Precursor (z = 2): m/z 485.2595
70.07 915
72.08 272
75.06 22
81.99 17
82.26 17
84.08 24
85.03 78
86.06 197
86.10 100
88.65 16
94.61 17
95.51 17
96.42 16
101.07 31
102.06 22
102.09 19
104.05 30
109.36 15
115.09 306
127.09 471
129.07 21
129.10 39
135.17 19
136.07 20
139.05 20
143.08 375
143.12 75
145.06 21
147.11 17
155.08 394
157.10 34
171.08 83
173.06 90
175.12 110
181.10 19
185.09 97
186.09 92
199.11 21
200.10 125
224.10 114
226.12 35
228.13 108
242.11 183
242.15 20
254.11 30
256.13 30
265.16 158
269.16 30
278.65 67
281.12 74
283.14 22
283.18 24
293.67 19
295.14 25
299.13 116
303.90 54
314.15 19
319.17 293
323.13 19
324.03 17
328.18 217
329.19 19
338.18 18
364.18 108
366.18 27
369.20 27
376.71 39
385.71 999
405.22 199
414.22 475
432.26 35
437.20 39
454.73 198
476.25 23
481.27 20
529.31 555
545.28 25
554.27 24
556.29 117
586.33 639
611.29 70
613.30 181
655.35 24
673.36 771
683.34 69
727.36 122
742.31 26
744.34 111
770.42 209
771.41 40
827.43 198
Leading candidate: AAGPSGPIGSR, 0.99
Mods: none; Molecular formula: C40H68N14O14; Monoisotopic mass: 968.5039 Da; Backbone bonds with an ion: 8 of 10; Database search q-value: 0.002; Protein match: Collagen alpha-2(I) chain (Col1a2, Q01149); Residues: 605-615; Neutral mass: 968.504 Da; Order not fixed by the main ion series: G9-S10
Fragment annotation: 70.07 is imm. P; 86.10 is imm. L/I; 101.07 is int. AG-28; 115.09 is a2; 127.09 is int. GP-28; 129.07 is int. AG; 143.08 is b2; 145.06 is int. SG; 155.08 is int. GP; 157.10 is int. PS-28; 175.12 is y1; 185.09 is int. PS; 200.10 is b3; 224.10 is int. GPS-18; 226.12 is int. AGP; 242.11 is int. GPS; 265.16 is y5^2; 293.67 is y6^2; 299.13 is int. GPSG; 319.17 is y3; 328.18 is y7-18^2; 366.18 is b5-18; 376.71 is y8-18^2; 385.71 is y8^2; 405.22 is y9-18^2; 414.22 is y9^2; 432.26 is y4; 476.25 is parent-18^2; 529.31 is y5; 586.33 is y6; 655.35 is y7-18; 673.36 is y7; 770.42 is y8; 827.43 is y9

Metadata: The specimen is from Mus musculus. Sample conditions: strain: C57BL/6J; genotype: wild type; material: peritoneum; site: distant wound; treatment: surface matrix labeling with NHS-biotin and distant injury; time: 24 hours post injury; extract: streptavidin pulldown of biotin-labeled matrix. The digest was prepared with trypsin. Fragmentation by HCD; spectra measured on Q Exactive HF.